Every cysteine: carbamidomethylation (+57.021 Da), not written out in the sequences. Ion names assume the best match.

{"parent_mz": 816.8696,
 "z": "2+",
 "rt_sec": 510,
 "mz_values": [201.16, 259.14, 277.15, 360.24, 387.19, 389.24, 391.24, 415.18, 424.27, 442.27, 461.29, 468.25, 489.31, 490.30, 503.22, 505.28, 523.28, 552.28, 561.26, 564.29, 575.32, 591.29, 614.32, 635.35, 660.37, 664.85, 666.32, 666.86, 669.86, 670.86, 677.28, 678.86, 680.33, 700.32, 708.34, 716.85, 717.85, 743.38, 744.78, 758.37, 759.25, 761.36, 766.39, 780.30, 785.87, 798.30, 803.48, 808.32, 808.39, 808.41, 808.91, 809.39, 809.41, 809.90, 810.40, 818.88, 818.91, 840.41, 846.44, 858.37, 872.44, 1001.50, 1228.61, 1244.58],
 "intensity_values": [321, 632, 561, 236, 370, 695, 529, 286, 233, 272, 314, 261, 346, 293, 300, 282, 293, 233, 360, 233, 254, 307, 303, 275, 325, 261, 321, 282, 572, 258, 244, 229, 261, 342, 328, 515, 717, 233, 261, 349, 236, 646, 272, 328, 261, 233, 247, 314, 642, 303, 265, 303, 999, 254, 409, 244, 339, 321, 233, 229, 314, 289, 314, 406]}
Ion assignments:
y2 277.15
y5 660.37
y7 872.44
y8 1001.50
y11 1244.58
y12++ 666.32
y13++ 716.85
y14++ 766.39
b2 201.16
b4 389.24
b8 761.36
b9 858.37
b12 1228.61
b13++ 678.86
b5-H2O 442.27
b7-H2O 614.32
b8-H2O 743.38
b9-H2O 840.41
a6 489.31
Sequences that fit: {"TVTSAGDEPDRVQEE": "secure, 99%"}
PTMs: none | Formula: C65H105N19O30 | Calculated mass: 1631.7275 Da | Share of listed intensity explained: 31% | Bond coverage: 10 of 14 | Protein: Uncharacterized plasma membrane protein YNL194C (YNL194C, P40169) | Position in protein: 275-289 | Observed mass: 1631.725 Da | Cleavage: one end was not made by the enzyme | Order taken from the database: A5-D7, R11-V12

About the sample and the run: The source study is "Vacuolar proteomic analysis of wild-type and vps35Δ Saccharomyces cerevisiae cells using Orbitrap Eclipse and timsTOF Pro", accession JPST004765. The analysed material came from Saccharomyces cerevisiae. Experimental condition: strain: BY4741; material: isolated vacuoles; genotype: vps35 deletion; time: stationary phase. Proteins were proteolysed with trypsin. Expect fragment mass errors of up to 0.5 m/z.